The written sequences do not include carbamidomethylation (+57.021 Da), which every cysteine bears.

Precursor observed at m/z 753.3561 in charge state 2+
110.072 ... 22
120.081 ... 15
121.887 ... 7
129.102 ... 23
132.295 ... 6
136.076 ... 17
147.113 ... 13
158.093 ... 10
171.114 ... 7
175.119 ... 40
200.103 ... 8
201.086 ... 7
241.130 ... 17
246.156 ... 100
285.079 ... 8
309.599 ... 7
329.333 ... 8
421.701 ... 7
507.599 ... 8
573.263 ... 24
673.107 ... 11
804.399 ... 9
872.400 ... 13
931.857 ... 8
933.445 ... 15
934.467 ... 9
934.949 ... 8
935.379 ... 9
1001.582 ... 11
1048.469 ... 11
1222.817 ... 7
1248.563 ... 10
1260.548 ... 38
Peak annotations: 175.119 -> y1, 246.156 -> y2, 804.399 -> y7, 933.445 -> y8, 1048.469 -> y9, 1248.563 -> y11, 573.263 -> b5, 872.400 -> b8, 1260.548 -> b11, 158.093 -> y1-17, 241.130 -> b2-17, 171.114 -> internal AV, 201.086 -> internal AE
Best hit: TRAEDEAVICDAR
Match probability: 0.99
Elemental formula: C59H100N20O24S
Theoretical neutral mass: 1504.6940 Da
Precursor mass error: +2.4 ppm
Intensity explained: 58%
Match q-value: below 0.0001
From protein: Wzt C-terminal domain protein (L490_4989, A0ABR4RG20)
Protein positions: 344-356
Organism: Bordetella bronchiseptica
Neutral mass: 1504.698 Da

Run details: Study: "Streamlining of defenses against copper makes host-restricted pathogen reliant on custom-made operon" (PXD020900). Sample: Bordetella bronchiseptica. Conditions of this sample: material: cells; medium: Stainer-Scholte medium. The peptides come from proteins digested with trypsin. Analysis was carried out on Q Exactive.